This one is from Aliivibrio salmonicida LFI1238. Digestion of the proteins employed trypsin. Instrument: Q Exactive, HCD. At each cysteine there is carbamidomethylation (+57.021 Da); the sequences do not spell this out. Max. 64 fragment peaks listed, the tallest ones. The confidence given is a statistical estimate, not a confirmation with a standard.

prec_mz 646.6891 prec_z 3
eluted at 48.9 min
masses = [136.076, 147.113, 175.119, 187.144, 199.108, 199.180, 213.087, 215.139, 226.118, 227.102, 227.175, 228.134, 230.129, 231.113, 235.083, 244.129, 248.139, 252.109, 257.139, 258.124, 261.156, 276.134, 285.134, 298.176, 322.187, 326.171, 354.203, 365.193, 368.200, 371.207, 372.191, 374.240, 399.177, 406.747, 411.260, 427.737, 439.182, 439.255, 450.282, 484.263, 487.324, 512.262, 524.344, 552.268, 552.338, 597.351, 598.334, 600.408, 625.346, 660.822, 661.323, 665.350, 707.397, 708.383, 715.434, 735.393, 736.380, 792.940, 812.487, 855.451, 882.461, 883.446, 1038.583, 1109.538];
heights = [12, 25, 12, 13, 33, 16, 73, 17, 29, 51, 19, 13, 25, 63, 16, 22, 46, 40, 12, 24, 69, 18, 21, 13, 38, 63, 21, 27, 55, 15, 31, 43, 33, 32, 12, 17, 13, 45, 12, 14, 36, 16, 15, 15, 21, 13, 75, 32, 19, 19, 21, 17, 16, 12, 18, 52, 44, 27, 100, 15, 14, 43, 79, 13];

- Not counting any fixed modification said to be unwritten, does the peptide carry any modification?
  No modification to report.

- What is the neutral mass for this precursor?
  It comes to 1937.045 Da, via (m/z − 1.00728) × 3.

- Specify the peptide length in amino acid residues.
  The peptide has 16 residues.

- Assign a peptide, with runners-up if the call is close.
  QFLLNHFPEPDILLNK
Est. probability: 0.99

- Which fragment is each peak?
  147.113: y1
261.156: y2
374.240: y3
487.324: y4
600.408: y5
715.434: y6
812.487: y7
406.747: y7++
1038.583: y9
276.134: b2
244.129: y2-NH3
258.124: b2-H2O
371.207: b3-H2O
372.191: b3-NH3
598.334: b5-H2O
735.393: b6-H2O
736.380: b6-NH3
368.200: b6-H2O++
882.461: b7-H2O
883.446: b7-NH3
1109.538: b9-NH3
660.822: b11-H2O++
248.139: a2
199.108: int(PE-CO)
199.180: int(LL-CO)
213.087: int(PD)
227.102: int(PE)
227.175: int(LL)
228.134: int(LN)
252.109: int(NH)
257.139: int(HF-CO)
285.134: int(HF)
326.171: int(PDI)
365.193: int(LNH)
399.177: int(NHF)
439.182: int(PEPD)
439.255: int(PDIL)
512.262: int(LNHF)
552.268: int(PEPDI)
552.338: int(PDILL)
665.350: int(PEPDIL)
661.323: b11-H2O++ isotope

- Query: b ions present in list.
  b2.